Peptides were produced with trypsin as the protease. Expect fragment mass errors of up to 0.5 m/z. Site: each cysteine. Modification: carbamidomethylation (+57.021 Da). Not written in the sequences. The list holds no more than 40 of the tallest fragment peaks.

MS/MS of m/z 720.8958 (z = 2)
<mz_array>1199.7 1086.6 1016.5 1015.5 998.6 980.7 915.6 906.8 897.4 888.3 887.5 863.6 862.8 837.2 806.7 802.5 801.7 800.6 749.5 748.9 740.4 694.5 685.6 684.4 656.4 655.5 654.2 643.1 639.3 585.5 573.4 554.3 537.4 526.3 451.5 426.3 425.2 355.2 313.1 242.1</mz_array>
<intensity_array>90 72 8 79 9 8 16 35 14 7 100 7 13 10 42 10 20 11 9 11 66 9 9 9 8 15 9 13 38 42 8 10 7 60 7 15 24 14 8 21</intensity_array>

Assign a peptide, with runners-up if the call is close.
LQLAQFTITSYR, probability 99%

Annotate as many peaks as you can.
y3 (425.2), y4 (526.3), y5 (639.3), y6 (740.4), y7 (887.5), y8 (1015.5), y9 (1086.6), y10 (1199.7), b2 (242.1), b3 (355.2), b4 (426.3), b5 (554.3), b7 (802.5), b8 (915.6), b9 (1016.5), y11-H2O 2+ (655.5), b5-NH3 (537.4), b6-NH3 (684.4), b8-H2O (897.4), b9-H2O (998.6), y7 iso1 (888.3)

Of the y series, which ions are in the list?
y3, y4, y5, y6, y7, y8, y9 and y10.

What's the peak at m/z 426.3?
m/z 426.3 is identified as b4, representing the first 4 residues (LQLA), charge 1+.

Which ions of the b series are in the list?
b2, b3, b4, b5, b7, b8 and b9.

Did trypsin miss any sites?
The peptide contains none.